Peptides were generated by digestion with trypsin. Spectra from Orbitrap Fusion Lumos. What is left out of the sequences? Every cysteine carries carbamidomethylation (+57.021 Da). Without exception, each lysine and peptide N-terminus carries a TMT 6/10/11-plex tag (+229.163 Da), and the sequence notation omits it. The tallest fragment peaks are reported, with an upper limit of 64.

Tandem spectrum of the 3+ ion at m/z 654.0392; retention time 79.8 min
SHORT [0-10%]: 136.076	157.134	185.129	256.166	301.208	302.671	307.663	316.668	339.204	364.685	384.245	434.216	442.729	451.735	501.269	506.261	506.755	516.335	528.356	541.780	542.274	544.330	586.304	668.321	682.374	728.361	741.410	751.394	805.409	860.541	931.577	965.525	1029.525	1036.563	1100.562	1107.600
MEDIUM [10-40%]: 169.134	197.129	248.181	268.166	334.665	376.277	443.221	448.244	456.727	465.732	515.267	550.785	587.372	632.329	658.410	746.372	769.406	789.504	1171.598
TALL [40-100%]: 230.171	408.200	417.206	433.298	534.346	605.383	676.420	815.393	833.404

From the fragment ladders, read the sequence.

Taking the precursor at m/z 654.0392 with its charge of 3+, we get a neutral mass of 1959.096 Da.

From the C-terminus, the y series, with water plus one proton (19.018) as its origin:
y1 376.277: +357.259 = K(+229.16)
y2 433.298: +57.021 = G
y3 534.346: +101.048 = T
y4 605.383: +71.037 = A
y5 676.420: +71.037 = A
y6 789.504: +113.084 = L/I
y7 860.541: +71.037 = A
y8 931.577: +71.036 = A
End of the y ladder to MH+: 1028.53 = residues not identified by this step

Take a proton (1.007) as the start and read the b series from the N-terminus:
b1 301.208: +300.201 = A with the terminal +229.16
b2 448.244: +147.036 = M(+15.99)
b4 632.329: +184.085 = possibly P + S (order not shown)
b5 746.372: +114.043 = N
b6 833.404: +87.032 = S
b8 1029.525: +196.121 = possibly P + V (order not shown)
b9 1100.562: +71.037 = A
b10 1171.598: +71.036 = A

That gives AM(+15.99)[184.085 Da]NS[196.121 Da]AALAATGK; these steps do not settle the rest. I and L are not distinguished.

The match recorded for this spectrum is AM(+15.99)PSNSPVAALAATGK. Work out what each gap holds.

Gap 184.085 -> PS (184.085)
Gap 196.121 -> PV (196.121)
Peptide mass: 1959.086 Da (calculated).

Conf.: near certain
Peak annotations: 157.134 is int AL-CO, 169.134 is int PV-CO, 185.129 is int AL, 197.129 is int PV, 230.171 is intact tag, 256.166 is int AAL, 268.166 is int PVA, 301.208 is b1+, 339.204 is int PVAA, 376.277 is y1+, 384.245 is b2-CH4SO+, 433.298 is y2+, 448.244 is b2+, 516.335 is y3-H2O+, 534.346 is y3+, 587.372 is y4-H2O+, 605.383 is y4+, 632.329 is b4+, 658.410 is y5-H2O+, 676.420 is y5+, 682.374 is b5-CH4SO+, 728.361 is b5-H2O+, 746.372 is b5+, 769.406 is b6-CH4SO+, 789.504 is y6+, 805.409 is a6+, 815.393 is b6-H2O+, 833.404 is b6+, 860.541 is y7+, 931.577 is y8+, 965.525 is b8-CH4SO+, 1029.525 is b8+, 1036.563 is b9-CH4SO+, 1100.562 is b9+, 1107.600 is b10-CH4SO+, 1171.598 is b10+